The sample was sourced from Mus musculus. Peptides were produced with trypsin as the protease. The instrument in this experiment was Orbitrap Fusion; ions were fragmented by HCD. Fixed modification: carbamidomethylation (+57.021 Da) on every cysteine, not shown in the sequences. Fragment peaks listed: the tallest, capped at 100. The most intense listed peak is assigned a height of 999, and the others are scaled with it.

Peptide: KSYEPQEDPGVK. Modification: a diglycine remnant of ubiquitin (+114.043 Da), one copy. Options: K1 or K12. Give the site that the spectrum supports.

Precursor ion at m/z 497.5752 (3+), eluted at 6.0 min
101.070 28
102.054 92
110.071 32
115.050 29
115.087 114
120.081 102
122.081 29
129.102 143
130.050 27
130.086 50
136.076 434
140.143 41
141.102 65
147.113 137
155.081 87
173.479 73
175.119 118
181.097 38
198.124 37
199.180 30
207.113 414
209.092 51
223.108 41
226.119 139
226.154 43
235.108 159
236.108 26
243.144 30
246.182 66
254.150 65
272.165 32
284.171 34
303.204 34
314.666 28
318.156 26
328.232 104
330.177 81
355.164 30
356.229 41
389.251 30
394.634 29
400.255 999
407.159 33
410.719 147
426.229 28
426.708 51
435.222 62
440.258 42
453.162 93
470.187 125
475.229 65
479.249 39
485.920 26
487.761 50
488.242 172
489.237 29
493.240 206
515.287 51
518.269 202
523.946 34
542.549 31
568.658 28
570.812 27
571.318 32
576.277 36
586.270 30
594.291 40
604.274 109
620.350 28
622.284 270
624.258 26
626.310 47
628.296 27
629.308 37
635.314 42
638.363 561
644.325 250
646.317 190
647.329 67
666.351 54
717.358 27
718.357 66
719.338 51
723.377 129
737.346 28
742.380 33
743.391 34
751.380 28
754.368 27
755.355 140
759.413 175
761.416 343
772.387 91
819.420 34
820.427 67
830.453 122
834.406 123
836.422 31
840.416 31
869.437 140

Result: site K1, K(+114.04)SYEPQEDPGVK. On the basis of y4 at 400.255, b4 at 622.284 and y6 at 644.325, the site that fits is K1, not K12.

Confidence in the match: confident, 99%
Peak assignments: 101.070 -> immonium Q | 102.054 -> immonium E | 129.102 -> y1-H2O | 130.086 -> y1-NH3 | 136.076 -> immonium Y | 147.113 -> y1 | 246.182 -> y2 | 254.150 -> int PGV | 303.204 -> y3 | 330.177 -> b2 | 355.164 -> int EPQ | 400.255 -> y4 | 426.708 -> y8-NH3 2+ | 435.222 -> y8 2+ | 470.187 -> int PQED | 475.229 -> b3-H2O | 493.240 -> b3 | 515.287 -> y5 | 594.291 -> a4 | 604.274 -> b4-H2O | 622.284 -> b4 | 626.310 -> y6-H2O | 644.325 -> y6 | 719.338 -> b5 | 754.368 -> y7-H2O | 755.355 -> y7-NH3 | 772.387 -> y7 | 869.437 -> y8